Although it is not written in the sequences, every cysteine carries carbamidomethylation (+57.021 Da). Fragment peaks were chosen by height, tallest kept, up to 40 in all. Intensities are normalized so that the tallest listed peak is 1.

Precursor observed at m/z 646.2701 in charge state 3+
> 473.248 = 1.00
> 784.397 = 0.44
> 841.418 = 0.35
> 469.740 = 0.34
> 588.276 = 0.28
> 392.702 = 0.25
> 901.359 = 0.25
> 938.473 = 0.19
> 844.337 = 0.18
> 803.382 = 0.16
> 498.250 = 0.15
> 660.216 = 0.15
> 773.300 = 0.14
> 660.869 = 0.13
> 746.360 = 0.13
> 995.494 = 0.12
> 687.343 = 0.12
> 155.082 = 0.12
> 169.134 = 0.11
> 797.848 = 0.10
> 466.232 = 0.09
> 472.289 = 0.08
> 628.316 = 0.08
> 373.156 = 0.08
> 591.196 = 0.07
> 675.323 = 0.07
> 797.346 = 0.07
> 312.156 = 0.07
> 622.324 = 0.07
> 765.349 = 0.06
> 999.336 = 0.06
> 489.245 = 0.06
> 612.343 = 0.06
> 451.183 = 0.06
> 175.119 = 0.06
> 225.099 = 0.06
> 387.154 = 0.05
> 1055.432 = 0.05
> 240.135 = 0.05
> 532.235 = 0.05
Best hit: SHS[Phospho]QAS[Phospho]LAGPGPVDPSNR
P(correct): 80%
Also possible: S[Phospho]HSQAS[Phospho]LAGPGPVDPSNR (prob. 15%)
Positional isomers that this scan does not fully resolve.
Measured neutral mass: 1935.788 Da
Peaks accounted for for the leading candidate: {"int(GP)": 155.08, "y1": 175.12, "b2": 225.10, "int(PVD)": 312.16, "b7-H3PO4^2+": 387.15, "y7^2+": 392.70, "b9-H3PO4^2+": 451.18, "int(PGPVD)": 466.23, "y9^2+": 469.74, "y4": 473.25, "y10-H2O^2+": 489.25, "y10^2+": 498.25, "y5": 588.28, "b5": 591.20, "b6-H3PO4": 660.22, "y6": 687.34, "b7-H3PO4": 773.30, "y7": 784.40, "y8": 841.42, "b8-H3PO4": 844.34, "b9-H3PO4": 901.36, "y9": 938.47, "y10": 995.49, "b9": 999.34, "b11-H3PO4": 1055.43}

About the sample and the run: The study covers Saccharomyces cerevisiae and Homo sapiens. Spectra from Orbitrap Fusion Lumos.